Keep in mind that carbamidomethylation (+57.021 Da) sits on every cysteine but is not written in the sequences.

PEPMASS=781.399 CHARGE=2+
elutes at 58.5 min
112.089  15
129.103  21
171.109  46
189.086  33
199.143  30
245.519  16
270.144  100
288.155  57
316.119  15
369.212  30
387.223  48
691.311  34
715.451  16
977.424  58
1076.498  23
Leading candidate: TSVVVVGTQWGDEGK
Estimated probability: 0.90
Formula: C68H108N18O24
Calculated monoisotopic mass: 1560.7784 Da
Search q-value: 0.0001
Protein: Adenylosuccinate synthetase (purA, P65887)
Position in protein: 2-16
Observed mass: 1560.783 Da
Identified fragments:
- y1-H2O, 129.103
- b2, 189.086
- internal VV, 199.143
- b3-H2O, 270.144
- b3, 288.155
- b4-H2O, 369.212
- b4, 387.223
- y9, 977.424
- y10, 1076.498

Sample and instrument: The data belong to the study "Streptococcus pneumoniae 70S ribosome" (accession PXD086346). The material is from Streptococcus pneumoniae TIGR4. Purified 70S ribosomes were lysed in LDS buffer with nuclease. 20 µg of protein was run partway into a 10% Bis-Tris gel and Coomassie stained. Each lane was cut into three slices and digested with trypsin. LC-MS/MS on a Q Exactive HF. Sample conditions: strain: TIGR4; material: purified 70S ribosome; extract: in-gel trypsin digest, three gel slices. Proteins were proteolysed with trypsin. These spectra were measured on Q Exactive HF.